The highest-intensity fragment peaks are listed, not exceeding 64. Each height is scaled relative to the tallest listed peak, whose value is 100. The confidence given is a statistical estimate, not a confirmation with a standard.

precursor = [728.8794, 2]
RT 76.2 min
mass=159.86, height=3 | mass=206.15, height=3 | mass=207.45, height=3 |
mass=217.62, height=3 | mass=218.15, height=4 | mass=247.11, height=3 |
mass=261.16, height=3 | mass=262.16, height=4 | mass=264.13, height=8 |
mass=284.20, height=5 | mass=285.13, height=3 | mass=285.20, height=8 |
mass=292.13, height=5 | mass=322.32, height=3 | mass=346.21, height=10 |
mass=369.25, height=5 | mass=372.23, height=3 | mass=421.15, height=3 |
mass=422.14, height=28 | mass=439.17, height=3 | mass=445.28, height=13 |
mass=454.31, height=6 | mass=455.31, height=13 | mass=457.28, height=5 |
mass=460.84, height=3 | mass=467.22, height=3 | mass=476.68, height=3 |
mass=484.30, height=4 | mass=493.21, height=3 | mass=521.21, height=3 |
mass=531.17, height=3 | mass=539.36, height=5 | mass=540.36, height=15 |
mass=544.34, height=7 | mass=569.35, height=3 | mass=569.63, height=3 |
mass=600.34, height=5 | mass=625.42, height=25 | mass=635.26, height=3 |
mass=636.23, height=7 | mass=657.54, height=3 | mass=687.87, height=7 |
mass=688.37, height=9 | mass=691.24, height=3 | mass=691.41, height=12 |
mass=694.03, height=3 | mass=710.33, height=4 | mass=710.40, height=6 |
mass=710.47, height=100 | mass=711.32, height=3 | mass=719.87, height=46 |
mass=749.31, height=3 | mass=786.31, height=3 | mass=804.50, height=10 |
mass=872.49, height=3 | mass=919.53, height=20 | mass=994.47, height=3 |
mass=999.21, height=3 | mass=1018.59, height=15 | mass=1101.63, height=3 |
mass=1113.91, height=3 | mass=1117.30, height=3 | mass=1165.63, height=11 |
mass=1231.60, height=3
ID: QYM[Oxidation]VDLFVVQAK
Posterior probability: 99%
Molecular formula: C67H105N15O19S
Matched intensity: 42%
Bonds covered: 9 of 11
Taxon: Dehalococcoides mccartyi
Neutral mass: 1455.744 Da
Order not shown by the fragments: Q1-Y2, A11-K12
What each peak is: 218.15 (y2) | 346.21 (y3) | 445.28 (y4) | 544.34 (y5) | 691.41 (y6) | 804.50 (y7) | 919.53 (y8) | 1018.59 (y9) | 1165.63 (y10) | 292.13 (b2) | 1101.63 (y10-CH4SO) | 421.15 (b3-H2O) | 422.14 (b3-NH3) | 521.21 (b4-NH3) | 635.26 (b5-H2O) | 636.23 (b5-NH3) | 749.31 (b6-NH3) | 994.47 (b8-H2O) | 264.13 (a2) | 719.87 (precursor-H2O^2+) | 261.16 (int. LF)

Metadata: The sample analysed here came from Dehalococcoides mccartyi CBDB1. Sample details: strain: CBDB1; material: cells; medium: carbonate-buffered synthetic medium with acetate, hydrogen and 1,2,3-trichlorobenzene. The digest was prepared with trypsin.